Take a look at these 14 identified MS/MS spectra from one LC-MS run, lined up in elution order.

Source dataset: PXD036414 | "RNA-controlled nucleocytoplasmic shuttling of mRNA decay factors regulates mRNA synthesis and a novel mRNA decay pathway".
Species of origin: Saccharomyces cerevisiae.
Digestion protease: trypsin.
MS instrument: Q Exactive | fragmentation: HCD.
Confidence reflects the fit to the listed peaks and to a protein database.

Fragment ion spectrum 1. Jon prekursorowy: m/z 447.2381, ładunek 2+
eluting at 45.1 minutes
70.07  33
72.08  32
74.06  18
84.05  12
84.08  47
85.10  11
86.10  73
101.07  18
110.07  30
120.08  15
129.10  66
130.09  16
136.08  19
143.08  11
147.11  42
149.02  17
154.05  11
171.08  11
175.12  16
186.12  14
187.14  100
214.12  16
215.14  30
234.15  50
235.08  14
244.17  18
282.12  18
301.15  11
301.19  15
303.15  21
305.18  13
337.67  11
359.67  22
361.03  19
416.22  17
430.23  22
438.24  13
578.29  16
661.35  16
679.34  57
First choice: TLTNTSTR
Confidence: very high
Other contenders: n/a
Backbone bonds with an ion: 4 of 7
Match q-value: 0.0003
Source protein: Long-chain-fatty-acid--CoA ligase 3 (FAA3, P39002)
Observed mass: 892.462 Da
Stretches of unproven order: T1-L2, T5-T7
Peak labels:
70.07  33 n/a
72.08  32 n/a
74.06  18 a1
84.05  12 n/a
84.08  47 n/a
85.10  11 n/a
86.10  73 immonium L/I
101.07  18 n/a
110.07  30 n/a
120.08  15 n/a
129.10  66 n/a
130.09  16 n/a
136.08  19 n/a
143.08  11 n/a
147.11  42 n/a
149.02  17 n/a
154.05  11 n/a
171.08  11 n/a
175.12  16 y1
186.12  14 n/a
187.14  100 a2
214.12  16 n/a
215.14  30 b2
234.15  50 n/a
235.08  14 n/a
244.17  18 n/a
282.12  18 n/a
301.15  11 n/a
301.19  15 n/a
303.15  21 n/a
305.18  13 n/a
337.67  11 n/a
359.67  22 n/a
361.03  19 n/a
416.22  17 n/a
430.23  22 b4
438.24  13 p-H2O++
578.29  16 y5
661.35  16 n/a
679.34  57 y6

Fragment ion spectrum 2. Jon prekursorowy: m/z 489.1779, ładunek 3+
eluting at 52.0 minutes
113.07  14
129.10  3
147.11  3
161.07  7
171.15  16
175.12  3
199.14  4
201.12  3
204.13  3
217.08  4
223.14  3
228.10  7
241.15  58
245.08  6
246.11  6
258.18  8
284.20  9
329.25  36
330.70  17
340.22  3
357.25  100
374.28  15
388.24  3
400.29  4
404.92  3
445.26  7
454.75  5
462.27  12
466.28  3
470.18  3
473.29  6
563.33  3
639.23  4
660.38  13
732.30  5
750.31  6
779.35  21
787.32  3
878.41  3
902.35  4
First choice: GMDEMDDDSHEGK
Confidence: high
Other contenders: n/a
Backbone bonds with an ion: 5 of 12
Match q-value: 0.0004
Source protein: RNA polymerase II-associated protein 1 (PAF1, P38351)
Observed mass: 1464.512 Da
Stretches of unproven order: G1-M2, D3-M5, D7-E11
Peak labels:
113.07  14 n/a
129.10  3 y1-H2O
147.11  3 y1
161.07  7 a2
171.15  16 n/a
175.12  3 n/a
199.14  4 n/a
201.12  3 n/a
204.13  3 y2
217.08  4 n/a
223.14  3 n/a
228.10  7 n/a
241.15  58 n/a
245.08  6 n/a
246.11  6 n/a
258.18  8 n/a
284.20  9 n/a
329.25  36 n/a
330.70  17 n/a
340.22  3 n/a
357.25  100 n/a
374.28  15 n/a
388.24  3 n/a
400.29  4 n/a
404.92  3 n/a
445.26  7 n/a
454.75  5 n/a
462.27  12 n/a
466.28  3 n/a
470.18  3 n/a
473.29  6 n/a
563.33  3 n/a
639.23  4 y11++
660.38  13 n/a
732.30  5 n/a
750.31  6 n/a
779.35  21 n/a
787.32  3 y7
878.41  3 n/a
902.35  4 y8

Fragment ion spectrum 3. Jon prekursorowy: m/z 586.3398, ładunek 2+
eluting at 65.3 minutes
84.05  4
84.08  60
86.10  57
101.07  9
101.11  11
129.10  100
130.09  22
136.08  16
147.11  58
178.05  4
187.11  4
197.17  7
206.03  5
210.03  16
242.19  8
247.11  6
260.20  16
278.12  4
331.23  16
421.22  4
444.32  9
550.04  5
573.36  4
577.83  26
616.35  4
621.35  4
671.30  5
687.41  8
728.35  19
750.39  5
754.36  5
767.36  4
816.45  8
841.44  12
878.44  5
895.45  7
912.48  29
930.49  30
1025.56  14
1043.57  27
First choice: KLNENEIAIK
Confidence: very high
Other contenders: n/a
Backbone bonds with an ion: 9 of 9
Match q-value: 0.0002
Source protein: Anaphase-promoting complex subunit CDC16 (CDC16, P09798)
Observed mass: 1170.665 Da
Stretches of unproven order: none
Peak labels:
84.05  4 immonium E-H2O
84.08  60 immonium K-NH3
86.10  57 immonium L/I
101.07  9 n/a
101.11  11 a1
129.10  100 y1-H2O
130.09  22 y1-NH3
136.08  16 n/a
147.11  58 y1
178.05  4 n/a
187.11  4 n/a
197.17  7 n/a
206.03  5 n/a
210.03  16 n/a
242.19  8 b2
247.11  6 n/a
260.20  16 y2
278.12  4 n/a
331.23  16 y3
421.22  4 b7++
444.32  9 y4
550.04  5 n/a
573.36  4 y5
577.83  26 p-NH3++
616.35  4 n/a
621.35  4 n/a
671.30  5 n/a
687.41  8 y6
728.35  19 b6
750.39  5 n/a
754.36  5 n/a
767.36  4 n/a
816.45  8 y7
841.44  12 b7
878.44  5 n/a
895.45  7 b8-NH3
912.48  29 b8
930.49  30 y8
1025.56  14 b9
1043.57  27 y9

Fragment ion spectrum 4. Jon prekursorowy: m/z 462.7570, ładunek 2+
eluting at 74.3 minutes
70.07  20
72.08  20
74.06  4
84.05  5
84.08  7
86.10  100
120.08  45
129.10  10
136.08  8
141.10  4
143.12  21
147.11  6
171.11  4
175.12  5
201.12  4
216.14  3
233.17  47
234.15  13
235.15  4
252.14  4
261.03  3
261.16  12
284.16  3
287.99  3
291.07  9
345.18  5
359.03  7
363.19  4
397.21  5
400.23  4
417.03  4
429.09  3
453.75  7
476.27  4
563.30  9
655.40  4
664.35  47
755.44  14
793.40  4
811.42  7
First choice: LFTSLESK
Confidence: very high
Other contenders: n/a
Backbone bonds with an ion: 7 of 7
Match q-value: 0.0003
Source protein: Deadenylation-dependent mRNA-decapping factor PAT1 (PAT1, P25644)
Observed mass: 923.499 Da
Stretches of unproven order: none
Peak labels:
70.07  20 n/a
72.08  20 n/a
74.06  4 immonium T
84.05  5 immonium E-H2O
84.08  7 immonium K-NH3
86.10  100 immonium L/I
120.08  45 immonium F
129.10  10 y1-H2O
136.08  8 n/a
141.10  4 n/a
143.12  21 n/a
147.11  6 y1
171.11  4 n/a
175.12  5 n/a
201.12  4 internal SL
216.14  3 y2-H2O
233.17  47 a2
234.15  13 y2
235.15  4 n/a
252.14  4 n/a
261.03  3 n/a
261.16  12 b2
284.16  3 n/a
287.99  3 n/a
291.07  9 n/a
345.18  5 y3-H2O
359.03  7 n/a
363.19  4 y3
397.21  5 y7-H2O++
400.23  4 n/a
417.03  4 n/a
429.09  3 n/a
453.75  7 p-H2O++
476.27  4 y4
563.30  9 y5
655.40  4 n/a
664.35  47 y6
755.44  14 n/a
793.40  4 y7-H2O
811.42  7 y7

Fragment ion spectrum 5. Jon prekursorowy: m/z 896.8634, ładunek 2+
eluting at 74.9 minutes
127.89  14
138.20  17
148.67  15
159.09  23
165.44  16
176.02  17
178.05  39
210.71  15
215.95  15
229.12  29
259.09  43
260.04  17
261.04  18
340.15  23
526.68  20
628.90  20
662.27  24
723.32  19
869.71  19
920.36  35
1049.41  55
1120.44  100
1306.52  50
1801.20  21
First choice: EEVEWAEEEDEQDR
Confidence: high
Other contenders: n/a
Backbone bonds with an ion: 6 of 13
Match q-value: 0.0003
Source protein: RNA polymerase-associated protein RTF1 (RTF1, P53064)
Observed mass: 1791.712 Da
Stretches of unproven order: V3-E4, D10-R14
Peak labels:
127.89  14 n/a
138.20  17 n/a
148.67  15 n/a
159.09  23 immonium W
165.44  16 n/a
176.02  17 n/a
178.05  39 n/a
210.71  15 n/a
215.95  15 n/a
229.12  29 internal EV
259.09  43 b2
260.04  17 n/a
261.04  18 n/a
340.15  23 b3-H2O
526.68  20 n/a
628.90  20 n/a
662.27  24 y5
723.32  19 n/a
869.71  19 n/a
920.36  35 y7
1049.41  55 y8
1120.44  100 y9
1306.52  50 y10
1801.20  21 n/a

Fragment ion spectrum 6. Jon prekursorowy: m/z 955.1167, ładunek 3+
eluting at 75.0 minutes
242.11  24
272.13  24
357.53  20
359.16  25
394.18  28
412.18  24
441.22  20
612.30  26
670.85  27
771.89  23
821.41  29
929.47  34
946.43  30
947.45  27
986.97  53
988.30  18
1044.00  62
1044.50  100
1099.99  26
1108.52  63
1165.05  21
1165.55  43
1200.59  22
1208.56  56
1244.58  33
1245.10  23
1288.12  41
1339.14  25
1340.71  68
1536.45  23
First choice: STTSASLENDSEVSDPVVVETM(ox)KHER
Confidence: high
Other contenders: n/a
Backbone bonds with an ion: 11 of 25
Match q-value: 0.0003
Source protein: Cell division control protein 73 (CDC73, Q06697)
Observed mass: 2862.328 Da
Stretches of unproven order: S1-A5, S11-E12, S14-D15, P16-V19, E20-K23, H24-R26
Peak labels:
242.11  24 n/a
272.13  24 b3-H2O
357.53  20 n/a
359.16  25 b4-H2O
394.18  28 n/a
412.18  24 n/a
441.22  20 y3
612.30  26 n/a
670.85  27 y11++
771.89  23 y13++
821.41  29 y14++
929.47  34 y16++
946.43  30 y7
947.45  27 n/a
986.97  53 y17++
988.30  18 n/a
1044.00  62 y18++
1044.50  100 y18++ isotope
1099.99  26 y19-NH3++
1108.52  63 y19++
1165.05  21 y20++
1165.55  43 y20++ isotope
1200.59  22 n/a
1208.56  56 y21++
1244.58  33 n/a
1245.10  23 n/a
1288.12  41 n/a
1339.14  25 n/a
1340.71  68 y11
1536.45  23 n/a

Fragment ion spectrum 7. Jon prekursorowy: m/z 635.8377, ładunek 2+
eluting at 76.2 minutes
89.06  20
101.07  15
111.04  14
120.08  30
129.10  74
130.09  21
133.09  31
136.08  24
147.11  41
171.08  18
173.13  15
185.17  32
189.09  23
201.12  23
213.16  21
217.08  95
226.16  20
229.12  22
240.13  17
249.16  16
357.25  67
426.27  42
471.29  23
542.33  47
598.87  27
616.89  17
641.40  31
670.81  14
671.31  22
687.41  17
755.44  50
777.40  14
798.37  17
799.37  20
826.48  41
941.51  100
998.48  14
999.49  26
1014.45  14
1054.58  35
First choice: TDIDANVANPLK
Confidence: very high
Other contenders: n/a
Backbone bonds with an ion: 9 of 11
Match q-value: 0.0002
Source protein: Vacuolar transporter chaperone complex subunit 2 (VTC2, P43585)
Observed mass: 1269.661 Da
Stretches of unproven order: T1-D2, P10-L11
Peak labels:
89.06  20 n/a
101.07  15 n/a
111.04  14 n/a
120.08  30 n/a
129.10  74 y1-H2O
130.09  21 y1-NH3
133.09  31 n/a
136.08  24 n/a
147.11  41 y1
171.08  18 n/a
173.13  15 n/a
185.17  32 n/a
189.09  23 a2
201.12  23 internal DI-CO
213.16  21 n/a
217.08  95 b2
226.16  20 n/a
229.12  22 internal DI
240.13  17 n/a
249.16  16 n/a
357.25  67 y3
426.27  42 n/a
471.29  23 y4
542.33  47 y5
598.87  27 n/a
616.89  17 n/a
641.40  31 y6
670.81  14 n/a
671.31  22 n/a
687.41  17 n/a
755.44  50 y7
777.40  14 n/a
798.37  17 n/a
799.37  20 n/a
826.48  41 y8
941.51  100 y9
998.48  14 n/a
999.49  26 n/a
1014.45  14 n/a
1054.58  35 y10

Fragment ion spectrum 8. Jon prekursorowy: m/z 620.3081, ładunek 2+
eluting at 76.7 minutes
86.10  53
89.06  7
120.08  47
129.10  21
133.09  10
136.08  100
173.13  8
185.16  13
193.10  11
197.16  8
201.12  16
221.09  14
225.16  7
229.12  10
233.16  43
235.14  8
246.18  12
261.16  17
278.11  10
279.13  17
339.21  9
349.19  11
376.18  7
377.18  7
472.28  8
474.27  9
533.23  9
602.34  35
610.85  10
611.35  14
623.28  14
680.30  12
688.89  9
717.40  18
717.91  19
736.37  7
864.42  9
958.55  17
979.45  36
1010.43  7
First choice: FLDQLC(cam)QTSK
Confidence: high
Other contenders: n/a
Backbone bonds with an ion: 4 of 9
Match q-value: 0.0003
Source protein: Endoplasmic oxidoreductin-1 (ERO1, Q03103)
Observed mass: 1238.602 Da
Stretches of unproven order: F1-L2, C6-K10
Peak labels:
86.10  53 immonium L/I
89.06  7 n/a
120.08  47 immonium F
129.10  21 y1-H2O
133.09  10 n/a
136.08  100 n/a
173.13  8 n/a
185.16  13 n/a
193.10  11 n/a
197.16  8 n/a
201.12  16 n/a
221.09  14 n/a
225.16  7 n/a
229.12  10 n/a
233.16  43 a2
235.14  8 n/a
246.18  12 n/a
261.16  17 b2
278.11  10 n/a
279.13  17 n/a
339.21  9 n/a
349.19  11 n/a
376.18  7 b3
377.18  7 n/a
472.28  8 n/a
474.27  9 n/a
533.23  9 n/a
602.34  35 n/a
610.85  10 n/a
611.35  14 n/a
623.28  14 y5
680.30  12 n/a
688.89  9 n/a
717.40  18 n/a
717.91  19 n/a
736.37  7 y6
864.42  9 y7
958.55  17 n/a
979.45  36 y8
1010.43  7 n/a

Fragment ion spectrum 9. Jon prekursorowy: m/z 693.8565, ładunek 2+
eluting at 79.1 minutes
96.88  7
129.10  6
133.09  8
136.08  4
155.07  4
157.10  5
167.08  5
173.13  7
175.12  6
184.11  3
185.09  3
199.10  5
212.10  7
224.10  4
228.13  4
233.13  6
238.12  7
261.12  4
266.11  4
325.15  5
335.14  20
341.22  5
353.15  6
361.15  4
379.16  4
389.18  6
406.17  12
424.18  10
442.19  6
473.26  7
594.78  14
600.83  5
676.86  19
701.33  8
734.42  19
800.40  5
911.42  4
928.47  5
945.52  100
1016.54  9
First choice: EGPSAPNPSLYVR
Confidence: high
Other contenders: n/a
Backbone bonds with an ion: 4 of 12
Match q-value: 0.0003
Source protein: Coatomer subunit gamma (SEC21, P32074)
Observed mass: 1385.698 Da
Stretches of unproven order: E1-G2, P3-A5, P6-N7, P8-V12
Peak labels:
96.88  7 n/a
129.10  6 n/a
133.09  8 n/a
136.08  4 immonium Y
155.07  4 n/a
157.10  5 internal PS-CO
167.08  5 internal PS-H2O
173.13  7 n/a
175.12  6 y1
184.11  3 internal PN-CO
185.09  3 internal PS
199.10  5 n/a
212.10  7 internal PN
224.10  4 n/a
228.13  4 n/a
233.13  6 n/a
238.12  7 n/a
261.12  4 n/a
266.11  4 b3-H2O
325.15  5 n/a
335.14  20 n/a
341.22  5 n/a
353.15  6 b4-H2O
361.15  4 n/a
379.16  4 n/a
389.18  6 n/a
406.17  12 n/a
424.18  10 b5-H2O
442.19  6 b5
473.26  7 y8++
594.78  14 n/a
600.83  5 y11++
676.86  19 n/a
701.33  8 n/a
734.42  19 y6
800.40  5 n/a
911.42  4 n/a
928.47  5 n/a
945.52  100 y8
1016.54  9 n/a

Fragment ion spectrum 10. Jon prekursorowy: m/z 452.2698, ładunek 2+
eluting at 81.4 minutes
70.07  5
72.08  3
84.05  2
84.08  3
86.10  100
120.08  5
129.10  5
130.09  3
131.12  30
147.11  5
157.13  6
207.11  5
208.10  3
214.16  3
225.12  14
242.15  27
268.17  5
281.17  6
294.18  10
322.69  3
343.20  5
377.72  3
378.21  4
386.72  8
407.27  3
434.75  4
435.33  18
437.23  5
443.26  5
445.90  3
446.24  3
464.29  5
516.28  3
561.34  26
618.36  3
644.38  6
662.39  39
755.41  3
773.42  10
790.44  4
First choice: LQTPGLFK
Confidence: very high
Other contenders: n/a
Backbone bonds with an ion: 7 of 7
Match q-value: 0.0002
Source protein: Sister chromatid cohesion protein PDS5 (PDS5, Q04264)
Observed mass: 902.525 Da
Stretches of unproven order: none
Peak labels:
70.07  5 immonium P
72.08  3 n/a
84.05  2 immonium Q-NH3
84.08  3 immonium K-NH3
86.10  100 immonium L/I
120.08  5 immonium F
129.10  5 y1-H2O
130.09  3 y1-NH3
131.12  30 n/a
147.11  5 y1
157.13  6 n/a
207.11  5 n/a
208.10  3 n/a
214.16  3 a2
225.12  14 b2-NH3
242.15  27 b2
268.17  5 internal PGL
281.17  6 y5++
294.18  10 y2
322.69  3 y6-H2O++
343.20  5 b3
377.72  3 n/a
378.21  4 n/a
386.72  8 y7-H2O++
407.27  3 y3
434.75  4 n/a
435.33  18 n/a
437.23  5 n/a
443.26  5 p-H2O++
445.90  3 n/a
446.24  3 n/a
464.29  5 y4
516.28  3 n/a
561.34  26 y5
618.36  3 n/a
644.38  6 y6-H2O
662.39  39 y6
755.41  3 n/a
773.42  10 y7-NH3
790.44  4 y7

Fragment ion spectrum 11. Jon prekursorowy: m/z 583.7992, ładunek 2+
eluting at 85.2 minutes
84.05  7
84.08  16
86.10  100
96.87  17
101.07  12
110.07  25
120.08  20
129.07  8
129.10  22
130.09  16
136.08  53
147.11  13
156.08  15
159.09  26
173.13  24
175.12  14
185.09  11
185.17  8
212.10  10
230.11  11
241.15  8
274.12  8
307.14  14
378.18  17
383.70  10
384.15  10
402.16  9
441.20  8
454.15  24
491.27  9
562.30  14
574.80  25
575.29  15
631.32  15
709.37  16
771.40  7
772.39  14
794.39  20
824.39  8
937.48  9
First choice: QTLDFAIAC(cam)K
Confidence: very high
Other contenders: n/a
Backbone bonds with an ion: 8 of 9
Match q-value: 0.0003
Source protein: Protein SNQ2 (SNQ2, P32568)
Observed mass: 1165.584 Da
Stretches of unproven order: Q1-T2
Peak labels:
84.05  7 immonium Q-NH3
84.08  16 immonium K-NH3
86.10  100 immonium L/I
96.87  17 n/a
101.07  12 a1
110.07  25 n/a
120.08  20 immonium F
129.07  8 n/a
129.10  22 y1-H2O
130.09  16 y1-NH3
136.08  53 n/a
147.11  13 y1
156.08  15 n/a
159.09  26 n/a
173.13  24 n/a
175.12  14 n/a
185.09  11 n/a
185.17  8 n/a
212.10  10 b2-H2O
230.11  11 b2
241.15  8 n/a
274.12  8 n/a
307.14  14 y2
378.18  17 y3
383.70  10 n/a
384.15  10 n/a
402.16  9 n/a
441.20  8 b4-NH3
454.15  24 n/a
491.27  9 y4
562.30  14 y5
574.80  25 n/a
575.29  15 p-NH3++
631.32  15 n/a
709.37  16 y6
771.40  7 b7-H2O
772.39  14 b7-NH3
794.39  20 n/a
824.39  8 y7
937.48  9 y8

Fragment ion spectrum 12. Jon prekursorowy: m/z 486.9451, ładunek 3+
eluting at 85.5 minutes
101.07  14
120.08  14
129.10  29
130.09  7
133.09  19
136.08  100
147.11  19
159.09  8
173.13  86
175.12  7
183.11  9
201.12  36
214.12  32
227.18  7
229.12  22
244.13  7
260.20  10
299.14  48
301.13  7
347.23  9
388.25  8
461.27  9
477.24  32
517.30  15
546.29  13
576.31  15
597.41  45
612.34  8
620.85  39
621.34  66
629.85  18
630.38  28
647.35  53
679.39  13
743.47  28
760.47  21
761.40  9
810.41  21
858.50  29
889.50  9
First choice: TVQQIKDSLEGLK
Confidence: very high
Other contenders: n/a
Backbone bonds with an ion: 5 of 12
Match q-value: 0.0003
Source protein: RNA polymerase-associated protein CTR9 (CTR9, P89105)
Observed mass: 1457.813 Da
Stretches of unproven order: Q3-I5, K6-G11
Peak labels:
101.07  14 immonium Q
120.08  14 n/a
129.10  29 y1-H2O
130.09  7 y1-NH3
133.09  19 n/a
136.08  100 n/a
147.11  19 y1
159.09  8 n/a
173.13  86 a2
175.12  7 n/a
183.11  9 b2-H2O
201.12  36 b2
214.12  32 n/a
227.18  7 n/a
229.12  22 n/a
244.13  7 n/a
260.20  10 y2
299.14  48 n/a
301.13  7 n/a
347.23  9 n/a
388.25  8 n/a
461.27  9 n/a
477.24  32 n/a
517.30  15 n/a
546.29  13 n/a
576.31  15 n/a
597.41  45 n/a
612.34  8 n/a
620.85  39 y11-H2O++
621.34  66 y11-NH3++
629.85  18 y11++
630.38  28 n/a
647.35  53 n/a
679.39  13 y12++
743.47  28 n/a
760.47  21 n/a
761.40  9 n/a
810.41  21 n/a
858.50  29 n/a
889.50  9 y8

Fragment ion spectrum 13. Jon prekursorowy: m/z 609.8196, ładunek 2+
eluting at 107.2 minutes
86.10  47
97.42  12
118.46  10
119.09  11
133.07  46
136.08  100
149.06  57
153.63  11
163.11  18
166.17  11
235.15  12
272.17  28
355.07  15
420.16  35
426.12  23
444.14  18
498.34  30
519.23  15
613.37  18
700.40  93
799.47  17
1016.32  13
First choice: SFFHSLDLPR
Confidence: high
Other contenders: n/a
Backbone bonds with an ion: 3 of 9
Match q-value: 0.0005
Source protein: Uncharacterized protein YMR265C (YMR265C, Q03508)
Observed mass: 1217.625 Da
Stretches of unproven order: S1-H4, L6-L8, P9-R10
Peak labels:
86.10  47 immonium L/I
97.42  12 n/a
118.46  10 n/a
119.09  11 n/a
133.07  46 n/a
136.08  100 n/a
149.06  57 n/a
153.63  11 n/a
163.11  18 n/a
166.17  11 n/a
235.15  12 n/a
272.17  28 y2
355.07  15 n/a
420.16  35 n/a
426.12  23 n/a
444.14  18 n/a
498.34  30 n/a
519.23  15 b4
613.37  18 y5
700.40  93 y6
799.47  17 n/a
1016.32  13 n/a

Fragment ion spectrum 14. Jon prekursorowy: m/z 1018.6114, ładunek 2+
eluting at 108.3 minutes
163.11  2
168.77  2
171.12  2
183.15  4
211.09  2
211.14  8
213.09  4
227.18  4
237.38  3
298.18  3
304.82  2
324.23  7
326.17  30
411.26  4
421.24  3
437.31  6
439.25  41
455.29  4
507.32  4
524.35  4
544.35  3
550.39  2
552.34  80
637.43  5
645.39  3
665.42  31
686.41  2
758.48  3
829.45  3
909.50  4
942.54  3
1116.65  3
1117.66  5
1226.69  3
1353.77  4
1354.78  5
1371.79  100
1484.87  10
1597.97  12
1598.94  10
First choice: DPIILIPSAASSILTVANIK
Confidence: high
Other contenders: n/a
Backbone bonds with an ion: 9 of 19
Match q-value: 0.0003
Source protein: Cell division control protein 73 (CDC73, Q06697)
Observed mass: 2035.208 Da
Stretches of unproven order: D1-P2, P7-A9, A10-I13, V16-K20
Peak labels:
163.11  2 n/a
168.77  2 n/a
171.12  2 n/a
183.15  4 internal PI-CO
211.09  2 n/a
211.14  8 internal PI
213.09  4 b2
227.18  4 internal II
237.38  3 n/a
298.18  3 a3
304.82  2 n/a
324.23  7 internal PII
326.17  30 b3
411.26  4 a4
421.24  3 b4-H2O
437.31  6 internal PIIL
439.25  41 b4
455.29  4 n/a
507.32  4 n/a
524.35  4 a5
544.35  3 y5
550.39  2 n/a
552.34  80 b5
637.43  5 a6
645.39  3 y6
665.42  31 b6
686.41  2 n/a
758.48  3 y7
829.45  3 n/a
909.50  4 n/a
942.54  3 n/a
1116.65  3 y11
1117.66  5 n/a
1226.69  3 n/a
1353.77  4 y14-H2O
1354.78  5 y14-H2O isotope
1371.79  100 y14
1484.87  10 y15
1597.97  12 y16
1598.94  10 n/a